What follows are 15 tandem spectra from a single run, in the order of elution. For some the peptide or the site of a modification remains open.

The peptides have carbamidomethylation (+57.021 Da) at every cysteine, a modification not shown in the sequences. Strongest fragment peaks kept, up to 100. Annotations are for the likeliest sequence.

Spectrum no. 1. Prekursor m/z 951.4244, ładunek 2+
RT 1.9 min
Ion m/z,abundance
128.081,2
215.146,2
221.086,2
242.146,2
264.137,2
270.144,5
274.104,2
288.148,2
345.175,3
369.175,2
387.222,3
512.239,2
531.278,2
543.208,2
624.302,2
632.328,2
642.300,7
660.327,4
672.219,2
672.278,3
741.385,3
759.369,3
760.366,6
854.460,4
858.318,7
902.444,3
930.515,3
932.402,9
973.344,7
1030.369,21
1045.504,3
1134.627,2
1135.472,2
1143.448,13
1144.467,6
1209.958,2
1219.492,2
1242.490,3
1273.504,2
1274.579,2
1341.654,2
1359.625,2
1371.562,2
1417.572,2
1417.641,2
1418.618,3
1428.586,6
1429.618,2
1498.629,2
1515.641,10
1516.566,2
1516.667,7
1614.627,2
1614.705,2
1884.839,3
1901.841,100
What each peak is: [(543.208, "y5"), (858.318, "y8 +GEE"), (973.344, "y9 +D"), (1030.369, "y10 +G"), (1143.448, "y11 +I"), (1371.562, "y13 +EV"), (1428.586, "y14 +G"), (1515.641, "y15 +S"), (1614.705, "y16 +V"), (387.222, "b4"), (531.278, "b6 +SG"), (660.327, "b7 +E"), (1359.625, "b14"), (932.402, "y10-H3PO4"), (1417.641, "y15-H3PO4"), (270.144, "b3-H2O"), (642.300, "b7-H2O"), (741.385, "b8-H2O"), (854.460, "b9-H2O"), (632.328, "a7"), (902.444, "p-H3PO4++"), (1901.841, "p"), (274.104, "int. SGE")]
Hits:
#1 TSVVSGEVIGDGEESS[Phospho]AAK (confidence 0.60)
#2 TSVVSGEVIGDGEES[Phospho]SAAK (confidence 0.40)
Too few site-determining ions to place the modification firmly.

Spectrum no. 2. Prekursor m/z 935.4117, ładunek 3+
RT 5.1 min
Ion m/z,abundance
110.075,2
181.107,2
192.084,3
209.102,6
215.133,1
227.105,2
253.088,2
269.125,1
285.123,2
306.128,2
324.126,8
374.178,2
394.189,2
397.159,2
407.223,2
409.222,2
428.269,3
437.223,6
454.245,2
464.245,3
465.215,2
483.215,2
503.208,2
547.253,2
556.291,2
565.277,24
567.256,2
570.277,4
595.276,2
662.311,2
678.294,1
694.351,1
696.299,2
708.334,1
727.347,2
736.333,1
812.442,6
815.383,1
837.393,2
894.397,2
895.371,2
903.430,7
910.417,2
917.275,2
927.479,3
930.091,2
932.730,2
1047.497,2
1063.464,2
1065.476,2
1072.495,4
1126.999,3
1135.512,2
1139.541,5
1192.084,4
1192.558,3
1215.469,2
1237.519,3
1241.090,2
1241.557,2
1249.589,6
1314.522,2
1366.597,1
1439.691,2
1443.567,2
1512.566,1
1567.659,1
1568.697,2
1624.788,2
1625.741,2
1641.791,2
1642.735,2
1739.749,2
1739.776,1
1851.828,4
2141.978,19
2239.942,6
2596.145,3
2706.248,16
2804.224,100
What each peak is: [(428.269, "y3 +PRR"), (595.276, "y4 +S[Phospho]"), (694.351, "y5 +V"), (910.417, "y7 +SE"), (1237.519, "y10 +PDD"), (1739.749, "y14"), (2239.942, "y19"), (2596.145, "y22 +DLQ"), (209.102, "b2 +AH"), (324.126, "b3 +D"), (437.223, "b4 +L"), (565.277, "b5 +Q"), (1065.476, "b10"), (812.442, "y7-H3PO4"), (927.479, "y8-H3PO4"), (464.245, "y8-H3PO4++"), (1139.541, "y10-H3PO4"), (570.277, "y10-H3PO4++"), (708.334, "y12-H3PO4++"), (2141.978, "y19-H3PO4"), (1135.512, "y20-H3PO4++"), (1192.084, "y21-H3PO4++"), (1249.589, "y22-H3PO4++"), (547.253, "b5-H2O"), (1047.497, "b10-H2O"), (181.107, "a2"), (409.222, "a4"), (2804.224, "p")]
Hits:
#1 AHDLQPSTSQPEFEPDDSEVS[Phospho]PRR (confidence 0.98)

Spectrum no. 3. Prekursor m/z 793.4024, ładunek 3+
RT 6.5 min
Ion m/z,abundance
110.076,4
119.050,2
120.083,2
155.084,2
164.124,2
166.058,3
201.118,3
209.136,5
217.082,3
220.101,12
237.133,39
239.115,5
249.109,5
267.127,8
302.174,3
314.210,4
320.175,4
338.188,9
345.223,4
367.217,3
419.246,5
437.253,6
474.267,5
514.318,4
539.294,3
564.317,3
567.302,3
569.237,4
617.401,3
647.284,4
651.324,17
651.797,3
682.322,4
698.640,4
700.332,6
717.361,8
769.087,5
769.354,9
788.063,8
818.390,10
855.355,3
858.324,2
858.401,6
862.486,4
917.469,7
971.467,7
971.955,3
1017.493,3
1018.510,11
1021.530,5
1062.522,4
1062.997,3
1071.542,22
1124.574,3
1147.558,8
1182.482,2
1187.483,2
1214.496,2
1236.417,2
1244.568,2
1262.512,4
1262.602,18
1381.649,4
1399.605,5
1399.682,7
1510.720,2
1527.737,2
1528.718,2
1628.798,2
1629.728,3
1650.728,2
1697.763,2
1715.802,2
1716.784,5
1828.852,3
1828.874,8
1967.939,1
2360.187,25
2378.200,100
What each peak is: [(345.223, "y3 +IGR"), (474.267, "y4 +E"), (717.361, "y6 +NE"), (818.390, "y7 +T"), (917.469, "y8 +V"), (1018.510, "y9 +T"), (1147.558, "y10 +E"), (1262.602, "y11 +D"), (700.332, "y12++ +H"), (1715.802, "y15 +STQ"), (858.401, "y15++"), (1828.874, "y16 +I"), (971.467, "y17++ +L"), (1071.542, "y19++ +TV"), (237.133, "b2 +VH"), (338.188, "b3 +T"), (437.253, "b4 +V"), (1017.493, "b18++"), (1244.568, "y11-H2O"), (1381.649, "y12-H2O"), (1697.763, "y15-H2O"), (1062.522, "y19-H2O++"), (320.175, "b3-H2O"), (419.246, "b4-H2O"), (209.136, "a2"), (2378.200, "p"), (302.174, "int. IST"), (314.210, "int. TVL")]
Hits:
#1 VHTVLISTQHDETVTNEEIGR (confidence 0.99)

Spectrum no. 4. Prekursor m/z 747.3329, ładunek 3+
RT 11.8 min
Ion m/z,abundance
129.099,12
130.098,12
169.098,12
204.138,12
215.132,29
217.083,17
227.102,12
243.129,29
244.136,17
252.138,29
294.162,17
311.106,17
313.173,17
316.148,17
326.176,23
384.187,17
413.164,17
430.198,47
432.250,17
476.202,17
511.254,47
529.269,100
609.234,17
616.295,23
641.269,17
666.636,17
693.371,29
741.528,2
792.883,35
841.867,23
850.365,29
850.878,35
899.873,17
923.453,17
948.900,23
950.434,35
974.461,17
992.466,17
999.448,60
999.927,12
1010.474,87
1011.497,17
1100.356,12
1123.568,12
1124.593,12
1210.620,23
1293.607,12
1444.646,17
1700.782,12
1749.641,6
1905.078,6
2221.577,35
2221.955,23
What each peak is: [(693.371, "y5"), (923.453, "y7 +TE"), (1010.474, "y8 +S"), (1123.568, "y9 +I"), (1210.620, "y10 +S"), (841.867, "y14++"), (948.900, "y16++ +VD"), (999.448, "y17++ +T"), (243.129, "b2 +LE"), (992.466, "y8-H2O"), (792.883, "y14-H3PO4++"), (850.365, "y15-H3PO4++"), (950.434, "y17-H3PO4++"), (326.176, "b3-H2O"), (316.148, "int. TVD")]
Hits:
#1 LETVDS[Phospho]GTM[Oxidation]SISTENKFER (confidence 0.60)
#2 LETVDSGT[Phospho]M[Oxidation]SISTENKFER (confidence 0.20)
#3 LETVDSGTM[Oxidation]S[Phospho]ISTENKFER (confidence 0.10)
Too few site-determining ions to place the modification firmly.

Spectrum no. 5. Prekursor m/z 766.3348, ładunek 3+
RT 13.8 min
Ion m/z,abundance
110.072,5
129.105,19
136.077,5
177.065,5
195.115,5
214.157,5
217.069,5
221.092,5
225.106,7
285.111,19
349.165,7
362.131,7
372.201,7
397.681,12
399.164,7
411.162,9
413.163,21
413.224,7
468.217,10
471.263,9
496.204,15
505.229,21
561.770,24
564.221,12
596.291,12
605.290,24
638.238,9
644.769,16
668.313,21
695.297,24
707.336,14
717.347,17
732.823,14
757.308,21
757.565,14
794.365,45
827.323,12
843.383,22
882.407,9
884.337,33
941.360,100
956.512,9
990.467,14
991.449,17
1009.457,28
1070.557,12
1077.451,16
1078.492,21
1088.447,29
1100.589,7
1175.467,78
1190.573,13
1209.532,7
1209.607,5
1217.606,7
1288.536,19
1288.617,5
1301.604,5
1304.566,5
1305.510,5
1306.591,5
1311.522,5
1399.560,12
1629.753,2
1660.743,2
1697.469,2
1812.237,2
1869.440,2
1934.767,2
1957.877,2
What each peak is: [(411.162, "y3 +S[Phospho]PK"), (827.323, "y7"), (884.337, "y8 +G"), (941.360, "y9 +G"), (1088.447, "y10 +F"), (1175.467, "y11 +S"), (1288.536, "y12 +I"), (644.769, "y12++"), (413.163, "b3 +M[Oxidation]HQ"), (695.297, "b7"), (794.365, "b8 +V"), (397.681, "b8++"), (1009.457, "b10 +SQ"), (505.229, "b10++"), (561.770, "b11++ +I"), (605.290, "b12++ +S"), (707.336, "b14++ +FG"), (471.263, "y5-H3PO4"), (843.383, "y9-H3PO4"), (990.467, "y10-H3PO4"), (1190.573, "y12-H3PO4"), (1399.560, "y13-NH3"), (349.165, "b3-CH4SO"), (564.221, "b5-NH3"), (991.449, "b10-H2O"), (596.291, "b12-H2O++"), (110.072, "imm H")]
Hits:
#1 M[Oxidation]HQPAGGVSQISFGGEESAS[Phospho]PK (confidence 0.95)

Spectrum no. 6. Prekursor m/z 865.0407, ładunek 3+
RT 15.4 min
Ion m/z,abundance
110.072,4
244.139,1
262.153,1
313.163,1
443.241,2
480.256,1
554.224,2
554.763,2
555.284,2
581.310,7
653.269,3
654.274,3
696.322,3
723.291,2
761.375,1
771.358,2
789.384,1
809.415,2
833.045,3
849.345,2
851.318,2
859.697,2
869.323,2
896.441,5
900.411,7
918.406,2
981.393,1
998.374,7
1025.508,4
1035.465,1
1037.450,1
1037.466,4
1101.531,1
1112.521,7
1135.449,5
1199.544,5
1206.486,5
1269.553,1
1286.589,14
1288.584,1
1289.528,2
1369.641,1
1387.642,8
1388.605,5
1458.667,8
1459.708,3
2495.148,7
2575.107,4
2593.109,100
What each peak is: [(262.153, "y2 +SR"), (480.256, "y4 +FA"), (581.310, "y5 +T"), (696.322, "y6 +D"), (809.415, "y7 +L"), (896.441, "y8 +S"), (1025.508, "y9 +E"), (1112.521, "y10 +S"), (1199.544, "y11 +S"), (1286.589, "y12 +S"), (1387.642, "y13 +T"), (1458.667, "y14 +A"), (1035.465, "y19++"), (244.139, "b2 +SR"), (653.269, "b5 +S[Phospho]LE"), (869.323, "b7 +SE"), (998.374, "b8 +E"), (1135.449, "b9 +H"), (1206.486, "b10 +A"), (654.274, "b11++ +T"), (849.345, "b15++"), (1269.553, "y12-NH3"), (1369.641, "y13-H2O"), (918.406, "y17-H2O++"), (313.163, "b3-H3PO4"), (555.284, "b5-H3PO4"), (771.358, "b7-H3PO4"), (851.318, "b7-H2O"), (900.411, "b8-H3PO4"), (1037.466, "b9-H3PO4"), (554.763, "b10-H3PO4++"), (1289.528, "b11-H2O"), (2593.109, "p"), (110.072, "imm H")]
Hits:
#1 SRS[Phospho]LESEEHATSSSESLDTFASR (confidence 0.90)
#2 S[Phospho]RSLESEEHATSSSESLDTFASR (confidence 0.10)
Too few site-determining ions to place the modification firmly.

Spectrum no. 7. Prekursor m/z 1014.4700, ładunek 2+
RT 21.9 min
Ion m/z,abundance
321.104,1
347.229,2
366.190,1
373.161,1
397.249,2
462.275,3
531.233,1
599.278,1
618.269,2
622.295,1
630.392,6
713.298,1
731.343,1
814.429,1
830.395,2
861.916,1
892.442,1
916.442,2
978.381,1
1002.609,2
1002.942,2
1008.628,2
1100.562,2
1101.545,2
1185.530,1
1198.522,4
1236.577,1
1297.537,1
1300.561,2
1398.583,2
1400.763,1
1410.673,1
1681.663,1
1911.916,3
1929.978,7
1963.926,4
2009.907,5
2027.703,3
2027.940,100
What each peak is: [(347.229, "y3 +LSK"), (630.392, "y6 +PSV"), (1198.522, "y11"), (1410.673, "y13 +LV"), (892.442, "y17++"), (373.161, "b3 +M[Oxidation]PQ"), (531.233, "b5 +GT"), (618.269, "b6 +S"), (731.343, "b7 +L"), (830.395, "b8 +V"), (1398.583, "b13"), (814.429, "y8-H3PO4"), (1100.562, "y11-H3PO4"), (1300.561, "b13-H3PO4")]
Hits:
#1 M[Oxidation]PQGTSLVSAQS[Phospho]DPSVLSK (confidence 0.60)
#2 M[Oxidation]PQGTSLVS[Phospho]AQSDPSVLSK (confidence 0.30)
Too few site-determining ions to place the modification firmly.

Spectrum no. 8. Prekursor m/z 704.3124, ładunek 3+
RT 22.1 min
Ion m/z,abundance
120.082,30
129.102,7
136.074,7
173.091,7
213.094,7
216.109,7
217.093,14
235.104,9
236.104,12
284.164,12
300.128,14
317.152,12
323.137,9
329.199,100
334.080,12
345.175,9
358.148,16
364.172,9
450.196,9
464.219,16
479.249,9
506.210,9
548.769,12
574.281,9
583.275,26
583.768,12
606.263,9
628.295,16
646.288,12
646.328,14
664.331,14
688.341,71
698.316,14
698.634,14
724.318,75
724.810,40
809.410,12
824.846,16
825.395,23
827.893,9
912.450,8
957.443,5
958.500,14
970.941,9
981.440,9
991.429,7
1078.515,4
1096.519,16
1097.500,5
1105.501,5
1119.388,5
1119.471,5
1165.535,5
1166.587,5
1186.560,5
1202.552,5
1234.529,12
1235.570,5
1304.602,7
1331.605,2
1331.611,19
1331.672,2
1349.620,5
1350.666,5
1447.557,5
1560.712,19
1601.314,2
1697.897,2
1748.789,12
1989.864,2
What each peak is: [(329.199, "y3 +GPR"), (688.341, "y6 +PFD"), (825.395, "y7 +H"), (912.450, "y8 +S"), (1096.519, "y10 +PS"), (548.769, "y10++"), (724.318, "y13++ +PSS[Phospho]"), (1560.712, "y14 +L"), (1748.789, "y16 +TS"), (235.104, "b2 +FS"), (464.219, "b4 +QT"), (664.331, "b6 +SL"), (981.440, "y9-H2O"), (1078.515, "y10-H2O"), (1165.535, "y11-H3PO4"), (583.275, "y11-H3PO4++"), (1349.620, "y13-H3PO4"), (646.328, "b6-H2O"), (698.316, "p-H2O+++"), (698.634, "p-NH3+++"), (317.152, "int. SQT"), (120.082, "imm F")]
Hits:
#1 FSQTSLPSS[Phospho]PSSHPFDGPR (confidence 0.98)

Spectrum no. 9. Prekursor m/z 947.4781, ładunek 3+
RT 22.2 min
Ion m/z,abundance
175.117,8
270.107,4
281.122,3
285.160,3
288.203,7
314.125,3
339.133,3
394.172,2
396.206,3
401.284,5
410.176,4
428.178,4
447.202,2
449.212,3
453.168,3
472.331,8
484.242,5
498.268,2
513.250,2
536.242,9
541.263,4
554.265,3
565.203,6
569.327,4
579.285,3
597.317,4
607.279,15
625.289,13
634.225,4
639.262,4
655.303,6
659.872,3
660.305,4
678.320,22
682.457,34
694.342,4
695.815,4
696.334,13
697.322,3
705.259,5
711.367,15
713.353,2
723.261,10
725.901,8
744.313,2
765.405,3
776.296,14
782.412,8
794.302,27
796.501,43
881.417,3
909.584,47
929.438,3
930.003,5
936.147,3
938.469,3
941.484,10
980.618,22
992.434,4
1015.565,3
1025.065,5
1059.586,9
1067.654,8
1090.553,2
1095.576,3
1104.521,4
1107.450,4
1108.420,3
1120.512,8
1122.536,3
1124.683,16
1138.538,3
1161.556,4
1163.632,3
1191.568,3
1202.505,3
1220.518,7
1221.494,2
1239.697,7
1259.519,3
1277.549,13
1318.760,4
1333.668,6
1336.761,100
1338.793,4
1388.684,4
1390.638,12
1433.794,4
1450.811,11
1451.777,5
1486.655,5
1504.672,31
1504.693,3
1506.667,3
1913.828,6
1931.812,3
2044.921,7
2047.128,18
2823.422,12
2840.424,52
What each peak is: [(175.117, "y1 +R"), (288.203, "y2 +I"), (401.284, "y3 +L"), (472.331, "y4 +A"), (682.457, "y6 +PI"), (796.501, "y7 +N"), (909.584, "y8 +I"), (980.618, "y9 +A"), (1067.654, "y10 +S"), (1124.683, "y11 +G"), (1239.697, "y12 +D"), (1336.761, "y13 +P"), (1450.811, "y14 +N"), (725.901, "y14++"), (2047.128, "y20"), (1059.586, "y21++ +A"), (565.203, "b6"), (723.261, "b8 +SA"), (794.302, "b9 +A"), (1107.450, "b12 +PTD"), (1220.518, "b13 +L"), (1277.549, "b14 +G"), (1390.638, "b15 +L"), (1504.672, "b16 +N"), (1931.812, "b21"), (2044.921, "b22 +I"), (1318.760, "y13-H2O"), (659.872, "y13-H2O++"), (1433.794, "y14-NH3"), (1015.565, "y20-NH3++"), (554.265, "b7-H3PO4"), (634.225, "b7-H2O"), (625.289, "b8-H3PO4"), (705.259, "b8-H2O"), (696.334, "b9-H3PO4"), (776.296, "b9-H2O"), (1122.536, "b13-H3PO4"), (1202.505, "b13-H2O"), (1259.519, "b14-H2O"), (1486.655, "b16-H2O"), (1913.828, "b21-H2O"), (941.484, "p-H2O+++"), (2840.424, "p"), (270.107, "int. PDG"), (428.178, "int. PDGSA"), (484.242, "int. PTDLG"), (541.263, "int. PDGSAI")]
Hits:
#1 AASS[Phospho]PASAAPTDLGLNPDGSAINPIALIR (confidence 0.80)
#2 AAS[Phospho]SPASAAPTDLGLNPDGSAINPIALIR (confidence 0.20)
Too few site-determining ions to place the modification firmly.

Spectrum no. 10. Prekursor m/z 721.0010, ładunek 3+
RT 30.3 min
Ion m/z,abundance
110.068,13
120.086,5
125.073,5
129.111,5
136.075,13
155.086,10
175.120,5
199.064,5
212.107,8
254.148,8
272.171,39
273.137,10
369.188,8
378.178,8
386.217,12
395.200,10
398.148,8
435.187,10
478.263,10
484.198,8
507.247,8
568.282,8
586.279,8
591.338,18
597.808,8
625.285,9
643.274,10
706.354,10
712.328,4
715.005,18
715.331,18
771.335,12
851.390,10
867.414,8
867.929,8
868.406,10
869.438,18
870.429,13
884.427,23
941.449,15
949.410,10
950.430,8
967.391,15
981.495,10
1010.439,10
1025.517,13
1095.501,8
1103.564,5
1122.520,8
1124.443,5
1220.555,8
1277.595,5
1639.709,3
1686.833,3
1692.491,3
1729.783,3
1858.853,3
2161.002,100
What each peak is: [(175.120, "y1 +R"), (272.171, "y2 +P"), (967.391, "y7"), (484.198, "y7++"), (1220.555, "y10 +PGV"), (212.107, "b4++"), (643.274, "b6 +YG"), (771.335, "b8 +AG"), (884.427, "b9 +I"), (941.449, "b10 +G"), (1095.501, "b12 +PG"), (597.808, "b13++ +V"), (591.338, "y5-H3PO4"), (706.354, "y6-H3PO4"), (869.438, "y7-H3PO4"), (949.410, "y7-H2O"), (1025.517, "y9-H3PO4"), (1858.853, "y17-NH3"), (625.285, "b6-H2O"), (715.005, "p-H2O+++"), (715.331, "p-NH3+++"), (254.148, "int. PGV"), (435.187, "int. GVYD"), (110.068, "imm H"), (136.075, "imm Y")]
Hits:
#1 EGVHYGAGIGPGVYDIHS[Phospho]PR (confidence 0.99)

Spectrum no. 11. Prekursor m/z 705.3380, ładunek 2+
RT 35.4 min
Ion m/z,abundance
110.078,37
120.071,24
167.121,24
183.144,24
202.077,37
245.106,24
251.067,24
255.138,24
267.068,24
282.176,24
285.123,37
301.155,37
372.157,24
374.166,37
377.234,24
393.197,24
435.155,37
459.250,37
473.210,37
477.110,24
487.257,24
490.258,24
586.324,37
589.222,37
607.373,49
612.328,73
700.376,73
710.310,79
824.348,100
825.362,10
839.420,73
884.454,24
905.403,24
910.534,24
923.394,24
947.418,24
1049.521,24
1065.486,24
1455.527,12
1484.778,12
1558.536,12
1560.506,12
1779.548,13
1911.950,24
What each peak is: [(710.310, "y6"), (824.348, "y7 +N"), (374.166, "b4"), (487.257, "b5 +L"), (586.324, "b6 +V"), (700.376, "b7 +N"), (301.155, "y3-H3PO4"), (612.328, "y6-H3PO4"), (905.403, "y8-H2O"), (285.123, "b3-H2O")]
Hits:
#1 SSQALVNPITVS[Phospho]N (confidence 0.90)

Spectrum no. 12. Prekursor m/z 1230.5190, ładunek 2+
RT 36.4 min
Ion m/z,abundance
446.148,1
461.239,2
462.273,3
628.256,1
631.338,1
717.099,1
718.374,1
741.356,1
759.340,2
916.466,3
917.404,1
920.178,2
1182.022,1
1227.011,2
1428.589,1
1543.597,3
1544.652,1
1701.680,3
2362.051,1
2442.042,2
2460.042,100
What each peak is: [(461.239, "y4"), (631.338, "y6 +GL"), (718.374, "y7 +S"), (916.466, "y9 +PT"), (1428.589, "y13"), (1543.597, "y14 +D"), (1701.680, "y16 +SA"), (446.148, "b5"), (759.340, "b8 +SLL"), (917.404, "b10 +SA"), (628.256, "b7-H2O"), (741.356, "b8-H2O")]
Hits:
#1 GSGEDSLLSADESES[Phospho]PTSGLNAEK (confidence 0.70)
#2 GSGEDSLLSADES[Phospho]ESPTSGLNAEK (confidence 0.15)
Too few site-determining ions to place the modification firmly.

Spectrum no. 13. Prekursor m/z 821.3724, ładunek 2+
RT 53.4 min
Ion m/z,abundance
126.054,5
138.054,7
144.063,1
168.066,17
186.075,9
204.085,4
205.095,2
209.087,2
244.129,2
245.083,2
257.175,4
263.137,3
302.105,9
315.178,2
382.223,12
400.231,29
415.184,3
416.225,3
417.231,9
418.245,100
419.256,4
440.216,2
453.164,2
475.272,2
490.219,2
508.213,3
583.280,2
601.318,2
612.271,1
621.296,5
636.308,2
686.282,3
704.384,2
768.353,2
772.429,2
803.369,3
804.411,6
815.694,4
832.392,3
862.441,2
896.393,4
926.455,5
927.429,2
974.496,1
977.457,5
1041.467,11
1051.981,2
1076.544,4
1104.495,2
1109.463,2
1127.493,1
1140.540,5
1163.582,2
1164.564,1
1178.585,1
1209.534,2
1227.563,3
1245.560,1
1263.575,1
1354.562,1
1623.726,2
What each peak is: [(508.213, "y4"), (621.296, "y5 +I"), (926.455, "y8 +SAF"), (1041.467, "y9 +D"), (1140.540, "y10 +V"), (1227.563, "y11 +S"), (415.184, "b4"), (1263.575, "b12"), (315.178, "y3-CH4SO"), (862.441, "y8-CH4SO"), (1076.544, "y10-CH4SO"), (1209.534, "y11-H2O"), (583.280, "b6-H2O"), (1245.560, "b12-H2O")]
Hits:
#1 GEDLSVDSAFIEGM[Oxidation]R (confidence 0.90)

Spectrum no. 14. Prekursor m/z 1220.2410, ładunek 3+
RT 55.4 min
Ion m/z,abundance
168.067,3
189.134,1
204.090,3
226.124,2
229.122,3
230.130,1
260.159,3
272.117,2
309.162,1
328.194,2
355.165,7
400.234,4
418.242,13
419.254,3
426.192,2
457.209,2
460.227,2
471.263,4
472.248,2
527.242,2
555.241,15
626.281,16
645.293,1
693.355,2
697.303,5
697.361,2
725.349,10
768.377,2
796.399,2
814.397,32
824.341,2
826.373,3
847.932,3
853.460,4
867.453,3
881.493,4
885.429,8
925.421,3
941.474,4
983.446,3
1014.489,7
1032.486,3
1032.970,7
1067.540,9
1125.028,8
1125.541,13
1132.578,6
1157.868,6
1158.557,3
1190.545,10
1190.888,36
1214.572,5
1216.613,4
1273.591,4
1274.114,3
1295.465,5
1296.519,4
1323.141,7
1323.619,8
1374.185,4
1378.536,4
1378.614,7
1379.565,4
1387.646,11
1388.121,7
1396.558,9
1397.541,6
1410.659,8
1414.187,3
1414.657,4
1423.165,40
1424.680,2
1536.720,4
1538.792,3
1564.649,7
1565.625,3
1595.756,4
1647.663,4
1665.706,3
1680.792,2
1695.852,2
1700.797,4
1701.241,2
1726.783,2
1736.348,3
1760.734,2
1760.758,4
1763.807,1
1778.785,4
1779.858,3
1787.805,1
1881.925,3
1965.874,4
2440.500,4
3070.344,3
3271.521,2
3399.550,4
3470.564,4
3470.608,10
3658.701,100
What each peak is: [(260.159, "y3 +AVA"), (814.397, "y9"), (885.429, "y10 +A"), (1014.489, "y11 +E"), (1410.659, "y15"), (1538.792, "y16 +K"), (847.932, "y18++ +VG"), (1388.121, "y28++"), (229.122, "b2 +VE"), (1396.558, "b12"), (1564.649, "b14 +PA"), (1665.706, "b15 +T"), (1778.785, "b16 +I"), (1125.028, "b21++"), (1273.591, "b24++ +PEA"), (1323.141, "b25++ +V"), (1387.646, "b26++ +E"), (1423.165, "b27++ +A"), (3399.550, "b33"), (3470.564, "b34 +A"), (796.399, "y9-H2O"), (1378.536, "b12-H2O"), (1647.663, "b15-H2O"), (824.341, "b15-H2O++"), (1680.792, "b16-H3PO4"), (1760.758, "b16-H2O"), (1274.114, "b25-H3PO4++"), (1378.614, "b26-H2O++"), (1374.185, "b27-H3PO4++"), (1414.657, "b27-NH3++"), (1726.783, "b34-H2O++"), (1736.348, "b35-H3PO4++"), (1214.572, "p-NH3+++"), (3658.701, "p"), (555.241, "int. PGAEAE")]
Hits:
#1 VEVAEEARSEDT[Phospho]PATIGEVGKPEAVEAPGAEAEAVA (confidence 0.50)
#2 VEVAEEARS[Phospho]EDTPATIGEVGKPEAVEAPGAEAEAVA (confidence 0.40)
Too few site-determining ions to place the modification firmly.

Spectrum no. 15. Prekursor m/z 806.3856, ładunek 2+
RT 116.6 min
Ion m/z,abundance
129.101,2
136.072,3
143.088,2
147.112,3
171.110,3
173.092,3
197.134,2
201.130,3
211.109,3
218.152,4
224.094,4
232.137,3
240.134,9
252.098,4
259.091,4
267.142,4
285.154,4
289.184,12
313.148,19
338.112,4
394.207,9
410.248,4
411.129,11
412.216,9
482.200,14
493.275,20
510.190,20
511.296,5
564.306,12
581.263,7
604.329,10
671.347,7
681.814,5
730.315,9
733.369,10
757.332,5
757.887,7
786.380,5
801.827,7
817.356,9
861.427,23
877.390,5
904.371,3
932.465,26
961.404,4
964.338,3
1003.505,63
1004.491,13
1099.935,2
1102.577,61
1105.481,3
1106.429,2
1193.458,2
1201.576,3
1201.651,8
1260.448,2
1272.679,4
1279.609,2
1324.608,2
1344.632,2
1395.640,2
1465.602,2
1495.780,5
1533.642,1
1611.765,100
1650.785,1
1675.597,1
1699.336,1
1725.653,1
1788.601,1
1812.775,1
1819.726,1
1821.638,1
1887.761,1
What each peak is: [(147.112, "y1 +K"), (218.152, "y2 +A"), (289.184, "y3 +A"), (604.329, "y6 +SEV"), (733.369, "y7 +E"), (861.427, "y8 +Q"), (932.465, "y9 +A"), (1003.505, "y10 +A"), (1102.577, "y11 +V"), (1201.651, "y12 +V"), (1272.679, "y13 +A"), (173.092, "b2 +AT"), (411.129, "b4 +S[Phospho]A"), (510.190, "b5 +V"), (129.101, "y1-H2O"), (671.347, "y14-H3PO4++"), (313.148, "b4-H3PO4"), (412.216, "b5-H3PO4"), (511.296, "b6-H3PO4"), (482.200, "a5"), (1611.765, "p"), (338.112, "int. S[Phospho]AV")]
Hits:
#1 ATS[Phospho]AVVAAQESEVAAK (confidence 0.98)

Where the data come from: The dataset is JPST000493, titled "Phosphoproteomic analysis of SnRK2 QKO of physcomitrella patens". The study looks for phosphoproteins that act downstream of SnRK2 protein kinases in abscisic acid (ABA) signalling in the moss Physcomitrella patens. Phosphoproteomes of a SnRK2 quadruple knockout mutant were measured by label-free LC-MS/MS, presumably alongside wild type. Digestion was done with trypsin. Spectra were acquired on TripleTOF 5600.